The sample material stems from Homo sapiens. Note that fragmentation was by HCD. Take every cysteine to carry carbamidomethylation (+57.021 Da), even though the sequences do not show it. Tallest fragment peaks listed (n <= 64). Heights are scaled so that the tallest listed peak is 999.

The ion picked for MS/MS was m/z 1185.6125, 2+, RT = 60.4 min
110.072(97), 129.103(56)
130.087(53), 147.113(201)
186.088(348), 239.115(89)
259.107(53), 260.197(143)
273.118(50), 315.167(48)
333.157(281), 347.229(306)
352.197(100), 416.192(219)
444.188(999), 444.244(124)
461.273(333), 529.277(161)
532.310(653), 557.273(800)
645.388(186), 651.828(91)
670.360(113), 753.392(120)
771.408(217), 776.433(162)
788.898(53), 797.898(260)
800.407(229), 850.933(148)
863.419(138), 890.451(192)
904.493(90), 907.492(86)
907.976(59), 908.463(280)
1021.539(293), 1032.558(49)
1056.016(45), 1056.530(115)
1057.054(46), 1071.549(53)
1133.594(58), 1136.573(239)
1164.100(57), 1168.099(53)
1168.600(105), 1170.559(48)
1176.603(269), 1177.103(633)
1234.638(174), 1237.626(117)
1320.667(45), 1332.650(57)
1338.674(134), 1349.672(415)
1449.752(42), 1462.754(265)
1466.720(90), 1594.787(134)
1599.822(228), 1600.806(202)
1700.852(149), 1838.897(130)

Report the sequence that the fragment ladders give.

At charge 2+, a precursor m/z of 1185.6125 gives a neutral mass of 2369.210 Da.

y fragments, read from the C-terminus, starting with one water and one proton (19.018):
y1 147.113: +128.095 = K
y2 260.197: +113.084 = L/I
y3 347.229: +87.032 = S
y4 461.273: +114.044 = N
y5 532.310: +71.037 = A
y6 645.388: +113.078 = L/I
y7 776.433: +131.045 = M
y8 904.493: +128.060 = Q
y9 1032.558: +128.065 = Q
y10 1133.594: +101.036 = T
y11 1234.638: +101.044 = T
y12 1349.672: +115.034 = D
y13 1462.754: +113.082 = L/I
y14 1599.822: +137.068 = H
y15 1700.852: +101.030 = T
From the last y ion up to MH+: 669.37 = a gap, not read here

Take a proton (1.007) as the start and read the b series from the N-terminus:
b2 259.107: +258.100 = maybe E + E
b4 444.188: +185.081 = a mass that would fit A + N, or G + Q
b5 557.273: +113.085 = L/I
b6 670.360: +113.087 = L/I
b7 771.408: +101.048 = T
b8 908.463: +137.055 = H
b9 1021.539: +113.076 = L/I
b10 1136.573: +115.034 = D
b11 1237.626: +101.053 = T
b12 1338.674: +101.048 = T
b13 1466.720: +128.046 = Q
b14 1594.787: +128.067 = Q
b16 1838.897: +244.110 = a mass that would fit F + P, or L/I + M

The steps fix [258.100][185.081]LLTHLDTTQQMLANSLK, where a mass stands for residues that they leave open. Leu and Ile weigh the same, so both are written L.

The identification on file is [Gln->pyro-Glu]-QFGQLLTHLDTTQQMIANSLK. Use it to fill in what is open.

[Gln->pyro-Glu]-QF accounts for the 258.100 gap (calc. 258.100).
GQ accounts for the 185.081 gap (calc. 185.080).
Total: 2369.205 Da calculated, 2369.210 Da from the precursor.

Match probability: 99%
Assignments: 110.072 -> immonium H; 129.103 -> y1-H2O; 130.087 -> y1-NH3; 147.113 -> y1; 186.088 -> int(GQ); 239.115 -> int(TH); 259.107 -> b2; 260.197 -> y2; 273.118 -> int(ANS); 315.167 -> int(NSL); 333.157 -> int(FGQ); 347.229 -> y3; 352.197 -> int(LTH); 416.192 -> a4; 444.188 -> b4; 444.244 -> y4-NH3; 461.273 -> y4; 529.277 -> a5; 532.310 -> y5; 557.273 -> b5; 645.388 -> y6; 670.360 -> b6; 753.392 -> b7-H2O; 771.408 -> b7; 776.433 -> y7; 788.898 -> b14-H2O++; 797.898 -> b14++; 800.407 -> y14++; 850.933 -> y15++; 863.419 -> b15++; 890.451 -> b8-H2O; 904.493 -> y8; 907.492 -> y16++; 908.463 -> b8; 1021.539 -> b9; 1032.558 -> y9; 1056.016 -> b19++; 1133.594 -> y10; 1136.573 -> b10; 1176.603 -> parent-H2O++; 1177.103 -> parent-NH3++; 1234.638 -> y11; 1237.626 -> b11; 1320.667 -> b12-H2O; 1332.650 -> y12-NH3; 1338.674 -> b12; 1349.672 -> y12; 1462.754 -> y13; 1466.720 -> b13; 1594.787 -> b14; 1599.822 -> y14; 1700.852 -> y15; 1838.897 -> b16